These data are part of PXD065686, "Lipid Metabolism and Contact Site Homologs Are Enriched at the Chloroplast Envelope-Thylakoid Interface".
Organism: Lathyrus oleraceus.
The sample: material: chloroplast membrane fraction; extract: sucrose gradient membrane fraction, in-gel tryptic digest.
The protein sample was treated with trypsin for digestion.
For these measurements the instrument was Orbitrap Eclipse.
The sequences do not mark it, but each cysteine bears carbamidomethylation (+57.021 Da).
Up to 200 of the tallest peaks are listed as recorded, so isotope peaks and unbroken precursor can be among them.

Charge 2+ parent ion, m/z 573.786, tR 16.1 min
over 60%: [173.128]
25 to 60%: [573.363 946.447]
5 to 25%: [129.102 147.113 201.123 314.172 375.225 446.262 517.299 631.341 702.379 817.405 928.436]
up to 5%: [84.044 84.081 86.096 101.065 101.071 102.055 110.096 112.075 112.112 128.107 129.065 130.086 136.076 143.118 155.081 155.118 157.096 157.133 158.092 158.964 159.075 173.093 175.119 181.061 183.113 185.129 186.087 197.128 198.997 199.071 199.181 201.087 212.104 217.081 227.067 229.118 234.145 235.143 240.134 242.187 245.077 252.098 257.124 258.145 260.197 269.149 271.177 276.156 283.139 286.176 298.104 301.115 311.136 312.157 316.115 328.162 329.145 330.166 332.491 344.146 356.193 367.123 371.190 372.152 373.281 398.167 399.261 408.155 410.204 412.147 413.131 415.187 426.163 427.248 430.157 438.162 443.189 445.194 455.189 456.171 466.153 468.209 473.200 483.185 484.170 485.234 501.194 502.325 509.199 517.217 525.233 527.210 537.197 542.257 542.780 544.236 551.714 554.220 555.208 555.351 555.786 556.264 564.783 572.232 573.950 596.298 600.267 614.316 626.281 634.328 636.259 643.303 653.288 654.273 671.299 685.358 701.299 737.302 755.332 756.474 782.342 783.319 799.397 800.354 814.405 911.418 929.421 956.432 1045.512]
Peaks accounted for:
E-H2O immonium 84.044
K-NH3 immonium 84.081
E immonium 102.055
y1-H2O 129.102
y1-NH3 130.086
y1 147.113
internal-AN-CO 158.092
a2 173.128
b2-H2O 183.113
internal-AN 186.087
b2 201.123
internal-ED-CO 217.081
internal-ED-H2O 227.067
internal-VE 229.118
internal-ED 245.077
internal-ANA 257.124
y2-H2O 258.145
y2 276.156
internal-EDA-H2O 298.104
internal-DAN 301.115
b3-H2O 312.157
internal-EDA 316.115
internal-ANAA 328.162
b3 330.166
internal-VED 344.146
internal-NAAV 356.193
internal-AAVE 371.190
internal-DANA 372.152
y3 375.225
internal-EDAN 430.157
b4 445.194
y4 446.262
y5 517.299
precursor-H2O++ 564.783
y6-NH3 614.316
y6 631.341
y7-NH3 685.358
y7 702.379
y8-H2O 799.397
y8 817.405
y9-H2O 928.436
y9-NH3 929.421
y9 946.447
y10 1045.512
Best match: TVEDANAAVEK (prob. 0.99)
Modifications: none; Chemical formula: C47H79N13O20; Calculated mass: 1145.5564 Da; Intensity explained: 66%; Cleavages seen: 10 of 10; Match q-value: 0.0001; Protein: Small ribosomal subunit protein cS22 (KIW84_055717, A0A9D4WWD3); Protein positions: 112-122; Order taken from the database: none